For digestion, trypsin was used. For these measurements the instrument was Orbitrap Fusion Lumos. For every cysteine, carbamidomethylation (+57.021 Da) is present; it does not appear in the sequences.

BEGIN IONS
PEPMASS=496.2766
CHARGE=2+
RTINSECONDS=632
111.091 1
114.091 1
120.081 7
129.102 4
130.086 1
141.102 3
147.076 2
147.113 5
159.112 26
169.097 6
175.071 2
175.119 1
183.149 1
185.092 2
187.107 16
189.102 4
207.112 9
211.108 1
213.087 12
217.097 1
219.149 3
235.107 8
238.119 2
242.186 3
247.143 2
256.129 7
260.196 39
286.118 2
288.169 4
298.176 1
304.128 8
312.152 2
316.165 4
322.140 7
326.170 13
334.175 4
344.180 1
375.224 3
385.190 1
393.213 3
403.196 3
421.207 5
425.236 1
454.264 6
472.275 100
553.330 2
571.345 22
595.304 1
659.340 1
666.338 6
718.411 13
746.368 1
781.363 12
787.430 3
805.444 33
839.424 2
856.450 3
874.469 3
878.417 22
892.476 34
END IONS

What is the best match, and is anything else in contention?
* VSSFVPDLK (confidence 0.99)

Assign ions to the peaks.
120.081,imm F
129.102,y1-H2O+
130.086,y1-NH3+
147.076,SS-CO internal
147.113,y1+
159.112,a2+
169.097,b2-H2O+
175.071,SS internal
185.092,PD-CO internal
187.107,b2+
207.112,SF-CO internal
213.087,PD internal
217.097,SF-H2O internal
219.149,FV-CO internal
235.107,SF internal
242.186,y2-H2O+
247.143,FV internal
256.129,b3-H2O+
260.196,y2+
304.128,SSF-H2O internal
312.152,VPD internal
316.165,SFV-H2O internal
322.140,SSF internal
326.170,PDL internal
334.175,SFV internal
375.224,y3+
393.213,a4+
403.196,b4-H2O+
421.207,b4+
425.236,VPDL internal
454.264,y4-H2O+
472.275,y4+
553.330,y5-H2O+
571.345,y5+
718.411,y6+
787.430,y7-H2O+
805.444,y7+
874.469,y8-H2O+
892.476,y8+

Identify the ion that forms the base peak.
Identity of m/z 472.275: y4+ - the last 4 residues (PDLK), charge 1+.